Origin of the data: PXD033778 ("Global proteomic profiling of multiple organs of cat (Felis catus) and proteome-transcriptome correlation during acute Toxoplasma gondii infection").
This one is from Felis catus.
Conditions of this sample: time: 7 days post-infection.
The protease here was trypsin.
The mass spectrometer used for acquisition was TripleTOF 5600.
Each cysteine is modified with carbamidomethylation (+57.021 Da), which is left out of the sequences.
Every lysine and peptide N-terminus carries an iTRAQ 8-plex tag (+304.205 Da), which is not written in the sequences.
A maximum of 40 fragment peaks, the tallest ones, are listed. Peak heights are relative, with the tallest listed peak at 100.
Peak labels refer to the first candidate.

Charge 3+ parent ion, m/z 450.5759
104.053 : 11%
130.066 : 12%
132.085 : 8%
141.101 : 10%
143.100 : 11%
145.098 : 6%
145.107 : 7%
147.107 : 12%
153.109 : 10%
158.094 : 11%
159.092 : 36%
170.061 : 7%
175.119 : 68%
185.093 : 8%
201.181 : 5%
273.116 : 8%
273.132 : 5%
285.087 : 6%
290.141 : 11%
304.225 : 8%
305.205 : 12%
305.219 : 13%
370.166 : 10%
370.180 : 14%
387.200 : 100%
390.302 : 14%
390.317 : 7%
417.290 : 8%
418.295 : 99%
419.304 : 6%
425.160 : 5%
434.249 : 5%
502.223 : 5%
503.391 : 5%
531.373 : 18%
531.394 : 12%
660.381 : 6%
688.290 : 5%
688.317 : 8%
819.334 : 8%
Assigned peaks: {"104.053": "imm. M", "158.094": "y(1)-NH3", "159.092": "imm. W", "175.119": "y(1)", "273.116": "y(2)-NH3", "290.141": "y(2)", "370.166": "y(3)-NH3", "387.200": "y(3)", "390.302": "a(1)", "418.295": "b(1)", "502.223": "y(4)", "503.391": "a(2)", "531.373": "b(2)", "688.317": "y(5)", "819.334": "y(6)"}
Putative peptide: LIMWDPDR
Certainty: almost certain
Modifications: only the fixed ones | Calculated mass: 1348.7116 Da | Matched intensity: 66% | Bonds covered: 7 of 7 | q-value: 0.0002 | From protein: Membrane palmitoylated protein 2 (MPP2, A0ABI7ZK92) | Measured neutral mass: 1348.706 Da | Residues the ladder does not order: none